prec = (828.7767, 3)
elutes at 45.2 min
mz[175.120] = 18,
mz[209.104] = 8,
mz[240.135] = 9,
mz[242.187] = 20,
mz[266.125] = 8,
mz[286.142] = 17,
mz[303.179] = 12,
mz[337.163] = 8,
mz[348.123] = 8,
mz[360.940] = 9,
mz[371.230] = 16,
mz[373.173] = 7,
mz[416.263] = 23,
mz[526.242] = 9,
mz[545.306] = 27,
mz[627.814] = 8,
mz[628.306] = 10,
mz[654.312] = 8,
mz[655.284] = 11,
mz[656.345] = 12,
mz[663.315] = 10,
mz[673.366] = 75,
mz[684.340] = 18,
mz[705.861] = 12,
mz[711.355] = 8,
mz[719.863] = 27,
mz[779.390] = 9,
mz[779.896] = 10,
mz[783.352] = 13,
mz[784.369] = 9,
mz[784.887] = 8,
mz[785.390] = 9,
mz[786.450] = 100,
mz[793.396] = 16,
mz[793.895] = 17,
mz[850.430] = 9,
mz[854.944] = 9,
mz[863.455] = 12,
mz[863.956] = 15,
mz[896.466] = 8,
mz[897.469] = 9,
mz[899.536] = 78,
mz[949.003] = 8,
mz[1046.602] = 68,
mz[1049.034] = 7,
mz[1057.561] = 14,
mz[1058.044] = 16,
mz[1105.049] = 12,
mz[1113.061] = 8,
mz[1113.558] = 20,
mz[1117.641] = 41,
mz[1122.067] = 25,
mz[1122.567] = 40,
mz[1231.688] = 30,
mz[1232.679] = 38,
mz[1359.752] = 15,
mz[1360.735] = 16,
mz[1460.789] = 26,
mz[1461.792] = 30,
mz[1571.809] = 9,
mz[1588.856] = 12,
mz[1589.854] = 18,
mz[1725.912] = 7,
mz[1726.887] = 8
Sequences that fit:
* IKESMVAHQTQNAFLLQEIQR: high
Modified residues: none; Chemical formula: C108H178N32O33S; Calculated monoisotopic mass: 2483.2955 Da; Precursor mass error: +5.1 ppm; Matched intensity: 77%; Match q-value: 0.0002; From protein: PH domain-containing protein DDB_G0275795 (DDB_G0275795, Q1ZXL0)
Ion assignments:
786.450 y6
899.536 y7
673.366 y5
1046.602 y8
1117.641 y9
1122.567 y19++ isotope
1461.792 y12 isotope
1231.688 y10
719.863 b13++
545.306 y4
1460.789 y12
1122.067 y19++
416.263 y3
242.187 b2
1113.558 y19-NH3++
1589.854 y13 isotope
175.120 y1
684.340 b12++
793.895 b14++ isotope
793.396 b14++
371.230 b3
1359.752 y11
863.956 y14++ isotope
1588.856 y13
303.179 y2
863.455 y14++
656.345 y5-NH3
785.390 b14-NH3++ isotope
1571.809 y13-NH3
897.469 b16-H2O++
854.944 y14-NH3++
209.104 int AH
896.466 b8
337.163 int AHQ
348.123 int ESM
266.125 int HQ
784.887 b14-NH3++
711.355 b13-NH3++
1113.061 y19-H2O++
1049.034 y18-NH3++
1725.912 y14

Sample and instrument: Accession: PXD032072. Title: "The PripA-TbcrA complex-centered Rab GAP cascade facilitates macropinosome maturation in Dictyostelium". This one is from Dictyostelium discoideum. Protease used: trypsin. Spectra were recorded on Q Exactive using HCD fragmentation.